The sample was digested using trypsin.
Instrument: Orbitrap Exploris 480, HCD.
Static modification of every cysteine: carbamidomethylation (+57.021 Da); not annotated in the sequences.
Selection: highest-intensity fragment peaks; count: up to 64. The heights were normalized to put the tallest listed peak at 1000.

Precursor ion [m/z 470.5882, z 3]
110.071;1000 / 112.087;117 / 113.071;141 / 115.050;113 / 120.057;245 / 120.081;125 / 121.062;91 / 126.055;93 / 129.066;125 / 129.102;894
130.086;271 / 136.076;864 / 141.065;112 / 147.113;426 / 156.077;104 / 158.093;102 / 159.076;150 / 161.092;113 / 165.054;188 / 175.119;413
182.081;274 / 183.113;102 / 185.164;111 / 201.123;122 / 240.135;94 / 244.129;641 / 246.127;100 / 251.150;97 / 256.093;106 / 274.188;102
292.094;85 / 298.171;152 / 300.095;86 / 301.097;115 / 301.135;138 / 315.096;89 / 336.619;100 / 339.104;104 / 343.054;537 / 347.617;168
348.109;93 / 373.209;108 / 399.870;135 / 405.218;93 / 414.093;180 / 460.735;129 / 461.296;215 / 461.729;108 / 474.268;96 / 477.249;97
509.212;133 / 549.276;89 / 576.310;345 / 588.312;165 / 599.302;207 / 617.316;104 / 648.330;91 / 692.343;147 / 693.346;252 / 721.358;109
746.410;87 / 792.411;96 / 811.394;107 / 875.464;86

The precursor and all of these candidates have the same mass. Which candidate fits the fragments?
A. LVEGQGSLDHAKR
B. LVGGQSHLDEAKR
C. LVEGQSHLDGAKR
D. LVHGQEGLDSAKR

LVHGQEGLDSAKR, choice D. Matched fragment ions of the b and y series: 2 for A, 2 for B, 2 for C and 6 for D.

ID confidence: 0.99
Interpreted peaks: 110.071 is immonium H, 112.087 is immonium R-NH3, 158.093 is y1-NH3, 175.119 is y1, 185.164 is a2, 399.870 is y11 3+, 576.310 is y5, 599.302 is y11 2+, 721.358 is b7, 746.410 is y7, 875.464 is y8